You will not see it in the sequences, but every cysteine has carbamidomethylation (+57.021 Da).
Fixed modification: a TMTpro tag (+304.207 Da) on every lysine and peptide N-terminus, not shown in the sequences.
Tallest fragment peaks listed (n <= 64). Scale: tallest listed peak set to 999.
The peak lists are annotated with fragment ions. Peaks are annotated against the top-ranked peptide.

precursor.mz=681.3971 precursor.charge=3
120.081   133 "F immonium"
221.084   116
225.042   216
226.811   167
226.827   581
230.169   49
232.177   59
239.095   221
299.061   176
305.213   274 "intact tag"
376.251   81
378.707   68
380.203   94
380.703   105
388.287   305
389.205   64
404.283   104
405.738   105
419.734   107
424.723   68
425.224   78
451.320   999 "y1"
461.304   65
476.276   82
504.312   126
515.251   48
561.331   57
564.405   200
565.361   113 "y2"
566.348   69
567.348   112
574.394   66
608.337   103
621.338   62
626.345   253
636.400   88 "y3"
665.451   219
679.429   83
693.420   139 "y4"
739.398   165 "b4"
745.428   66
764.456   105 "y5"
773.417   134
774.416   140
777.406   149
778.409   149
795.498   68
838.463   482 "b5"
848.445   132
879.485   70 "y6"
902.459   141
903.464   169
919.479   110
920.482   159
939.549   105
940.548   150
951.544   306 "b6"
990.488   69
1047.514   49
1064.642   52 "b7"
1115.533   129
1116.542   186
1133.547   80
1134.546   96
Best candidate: TAFDVILVDAGANK (very high)
Calculated monoisotopic mass: 2041.1705 Da | Precursor mass error: -0.5 ppm | Matched intensity: 31% | Bond coverage: 10 of 13 | From protein: Large ribosomal subunit protein bL12 (rplL, Q6MJ06) | Location: 54-67 | Taxon: Bdellovibrio bacteriovorus | Observed mass: 2041.169 Da | Order not shown by the fragments: T1-D4

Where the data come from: Source organism: Bdellovibrio bacteriovorus HD100. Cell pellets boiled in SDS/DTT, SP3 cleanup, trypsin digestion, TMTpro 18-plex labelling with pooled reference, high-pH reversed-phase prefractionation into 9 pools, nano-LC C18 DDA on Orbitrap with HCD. Sample details: strain: HD100 and K-12 MG1655; material: cell pellet; genotype: wild type; medium: Ca/HEPES buffer. The protease here was trypsin. Instrument | Orbitrap Fusion Lumos.